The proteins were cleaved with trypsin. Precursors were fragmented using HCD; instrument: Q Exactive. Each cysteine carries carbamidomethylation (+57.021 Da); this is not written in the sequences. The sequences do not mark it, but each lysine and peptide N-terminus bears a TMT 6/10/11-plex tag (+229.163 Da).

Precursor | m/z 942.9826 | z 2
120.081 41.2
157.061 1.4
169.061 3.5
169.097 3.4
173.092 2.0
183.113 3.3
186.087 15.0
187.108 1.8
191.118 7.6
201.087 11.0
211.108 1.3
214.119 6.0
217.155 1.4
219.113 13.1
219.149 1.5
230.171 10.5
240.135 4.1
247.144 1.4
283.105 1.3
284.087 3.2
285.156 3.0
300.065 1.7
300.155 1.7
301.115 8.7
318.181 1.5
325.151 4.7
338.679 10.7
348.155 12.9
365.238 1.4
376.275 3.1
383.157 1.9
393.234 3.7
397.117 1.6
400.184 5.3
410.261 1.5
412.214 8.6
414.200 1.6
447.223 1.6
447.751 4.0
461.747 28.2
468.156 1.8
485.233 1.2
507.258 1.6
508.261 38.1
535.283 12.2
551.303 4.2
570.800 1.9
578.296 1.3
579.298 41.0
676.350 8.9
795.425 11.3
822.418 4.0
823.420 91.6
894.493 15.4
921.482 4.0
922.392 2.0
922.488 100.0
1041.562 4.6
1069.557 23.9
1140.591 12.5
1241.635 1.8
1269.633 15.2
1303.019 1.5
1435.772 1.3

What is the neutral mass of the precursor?
1883.951 Da, from (m/z − 1.00728) × 2.

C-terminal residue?
Valine, written V.

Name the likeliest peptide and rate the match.
1. YDAPFVFAEVNADVV | very strong

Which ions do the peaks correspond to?
120.081 imm. F; 169.097 internal AP; 173.092 internal AE-CO; 186.087 internal NA; 191.118 internal FA-CO; 201.087 internal AE; 214.119 internal VN; 217.155 y2; 219.113 internal FA; 219.149 internal FV-CO; 230.171 whole tag; 247.144 internal FV; 285.156 internal VNA; 300.155 internal AEV; 301.115 internal NAD; 318.181 internal VFA; 348.155 internal FAE; 365.238 a1; 393.234 b1; 400.184 internal VNAD; 414.200 internal AEVN; 447.223 internal VFAE; 508.261 b2; 551.303 a3; 579.298 b3; 676.350 b4; 795.425 a5; 823.420 b5; 894.493 a6; 922.488 b6; 1041.562 a7; 1069.557 b7; 1140.591 b8; 1241.635 a9; 1269.633 b9

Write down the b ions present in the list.
b1, b2, b3, b4, b5, b6, b7, b8 and b9.

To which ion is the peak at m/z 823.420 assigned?
m/z 823.420 = b5; the first 5 residues (YDAPF), charge 1+.

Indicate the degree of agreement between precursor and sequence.
The expected m/z is 942.9827, making the error -0.1 ppm.

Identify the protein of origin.
Protein-glutamine gamma-glutamyltransferase 2 (TGM2, P21980), residues 388 to 402.